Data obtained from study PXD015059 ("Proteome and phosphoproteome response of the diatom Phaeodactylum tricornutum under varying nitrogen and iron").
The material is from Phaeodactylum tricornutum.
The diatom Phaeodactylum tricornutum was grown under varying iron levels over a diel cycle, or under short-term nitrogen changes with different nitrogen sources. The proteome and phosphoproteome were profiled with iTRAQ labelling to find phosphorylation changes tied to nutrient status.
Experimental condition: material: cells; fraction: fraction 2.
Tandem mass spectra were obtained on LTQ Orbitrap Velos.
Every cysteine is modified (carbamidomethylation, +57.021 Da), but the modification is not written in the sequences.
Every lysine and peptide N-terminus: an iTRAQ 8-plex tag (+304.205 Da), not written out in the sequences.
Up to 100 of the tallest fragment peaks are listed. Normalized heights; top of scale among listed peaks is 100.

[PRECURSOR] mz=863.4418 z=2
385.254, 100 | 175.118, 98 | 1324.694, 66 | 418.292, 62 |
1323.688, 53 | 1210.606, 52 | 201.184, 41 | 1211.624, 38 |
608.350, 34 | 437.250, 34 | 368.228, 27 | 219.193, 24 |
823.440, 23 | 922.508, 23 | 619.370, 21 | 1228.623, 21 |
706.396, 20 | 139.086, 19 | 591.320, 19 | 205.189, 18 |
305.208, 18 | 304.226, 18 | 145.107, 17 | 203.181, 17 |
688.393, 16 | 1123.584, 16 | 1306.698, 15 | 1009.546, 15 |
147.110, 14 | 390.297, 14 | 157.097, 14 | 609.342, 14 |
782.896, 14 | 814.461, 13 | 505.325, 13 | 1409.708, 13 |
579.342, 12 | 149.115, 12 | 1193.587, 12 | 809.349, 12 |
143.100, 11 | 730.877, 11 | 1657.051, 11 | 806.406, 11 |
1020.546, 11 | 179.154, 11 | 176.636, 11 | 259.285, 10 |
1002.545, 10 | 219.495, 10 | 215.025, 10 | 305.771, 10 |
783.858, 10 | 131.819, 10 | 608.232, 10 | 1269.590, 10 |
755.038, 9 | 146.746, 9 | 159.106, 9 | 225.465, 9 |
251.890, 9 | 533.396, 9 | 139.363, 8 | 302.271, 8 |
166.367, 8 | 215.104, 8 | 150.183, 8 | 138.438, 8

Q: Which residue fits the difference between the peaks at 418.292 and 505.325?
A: The residue mass of serine (S) is 87.032, which matches the gap of 87.033.

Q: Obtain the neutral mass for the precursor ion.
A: (m/z − 1.00728) × 2 = 1724.869 Da.

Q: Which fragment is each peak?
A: 175.118 (y1); 385.254 (y3); 418.292 (b1); 505.325 (b2); 619.370 (b3); 706.396 (b4); 1020.546 (b7); 368.228 (y3-NH3); 608.350 (y6-H3PO4); 823.440 (y8-H3PO4); 922.508 (y9-H3PO4); 1009.546 (y10-H3PO4); 1123.584 (y11-H3PO4); 1210.606 (y12-H3PO4); 688.393 (b4-H2O); 1002.545 (b7-H2O); 390.297 (a1); 814.461 (precursor-H3PO4(2+)); 305.208 (whole tag); 1211.624 (y12-H3PO4 13C)

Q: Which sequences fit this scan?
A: {"LSNSVQSPGS[+79.9663]PIR": "95%"}